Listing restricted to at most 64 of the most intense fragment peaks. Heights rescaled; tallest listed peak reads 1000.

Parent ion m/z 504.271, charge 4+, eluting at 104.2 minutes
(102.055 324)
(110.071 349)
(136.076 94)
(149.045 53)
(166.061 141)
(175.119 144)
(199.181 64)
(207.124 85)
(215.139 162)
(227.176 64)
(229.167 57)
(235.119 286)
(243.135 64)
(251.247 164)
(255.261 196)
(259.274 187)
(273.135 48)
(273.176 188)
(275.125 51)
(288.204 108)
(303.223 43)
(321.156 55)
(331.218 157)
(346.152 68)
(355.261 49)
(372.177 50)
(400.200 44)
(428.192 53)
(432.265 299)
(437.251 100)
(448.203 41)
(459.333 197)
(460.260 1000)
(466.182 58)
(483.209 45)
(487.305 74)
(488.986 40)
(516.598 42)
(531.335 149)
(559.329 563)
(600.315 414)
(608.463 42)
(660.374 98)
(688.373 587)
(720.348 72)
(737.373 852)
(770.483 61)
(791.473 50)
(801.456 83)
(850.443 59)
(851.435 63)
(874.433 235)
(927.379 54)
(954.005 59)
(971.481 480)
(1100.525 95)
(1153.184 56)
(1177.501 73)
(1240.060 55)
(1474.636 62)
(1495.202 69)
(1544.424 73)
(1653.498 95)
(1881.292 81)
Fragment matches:
m/z 102.055: imm E
m/z 110.071: imm H
m/z 136.076: imm Y
m/z 175.119: y(1)
m/z 199.181: internal LL-CO
m/z 207.124: internal PH-CO
m/z 215.139: internal EL-CO
m/z 227.176: internal LL
m/z 235.119: internal PH
m/z 243.135: internal EL
m/z 275.125: internal HH
m/z 303.223: a(1)
m/z 321.156: y(2)-NH3
m/z 331.218: b(1)
m/z 372.177: internal PHH
m/z 400.200: internal HYV
m/z 432.265: a(2)
m/z 437.251: y(3)
m/z 460.260: b(2)
m/z 531.335: a(3)
m/z 559.329: b(3)
m/z 600.315: y(4)
m/z 660.374: a(4)
m/z 688.373: b(4)
m/z 720.348: y(5)-NH3
m/z 737.373: y(5)
m/z 801.456: b(5)
m/z 874.433: y(6)
m/z 971.481: y(7)
m/z 1100.525: y(8)
Possible identities:
1. [TMT6plex]-TEVELLEPHHYVYR (confidence 0.99)
Elemental formula: C90[13C]4H141N22[15N]O26
Calculated mass: 2013.0523 Da
Explained intensity: 72%
Bond coverage: 12 of 13
Organism: Mytilus galloprovincialis

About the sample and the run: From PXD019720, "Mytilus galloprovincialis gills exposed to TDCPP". The specimen is from Mytilus galloprovincialis. Proteolytic enzyme: trypsin. The measurements were made on LTQ Orbitrap Elite.